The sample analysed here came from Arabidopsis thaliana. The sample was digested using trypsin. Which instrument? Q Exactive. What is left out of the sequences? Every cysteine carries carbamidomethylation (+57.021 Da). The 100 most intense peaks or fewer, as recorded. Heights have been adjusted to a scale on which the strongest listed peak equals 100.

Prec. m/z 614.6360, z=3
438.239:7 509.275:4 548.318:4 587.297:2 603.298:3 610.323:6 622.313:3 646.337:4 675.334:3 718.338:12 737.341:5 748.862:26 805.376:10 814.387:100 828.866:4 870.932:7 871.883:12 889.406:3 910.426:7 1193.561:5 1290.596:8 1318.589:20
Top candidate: TLMFRPADGNETAGAYK (very strong)
PTMs: none
Chemical formula: C80H124N22O26S
Calculated mass: 1840.8778 Da
Mass error: +4.5 ppm
Matched intensity: 69%
Bond coverage: 9 of 16
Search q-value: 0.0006
Observed mass: 1840.886 Da
Annotation: 438.239 y4 | 509.275 y5 | 610.323 y6 | 675.334 y13^2+ | 748.862 y14^2+ | 805.376 y15-H2O^2+ | 814.387 y15^2+ | 870.932 y16^2+ | 910.426 y9 | 1193.561 y12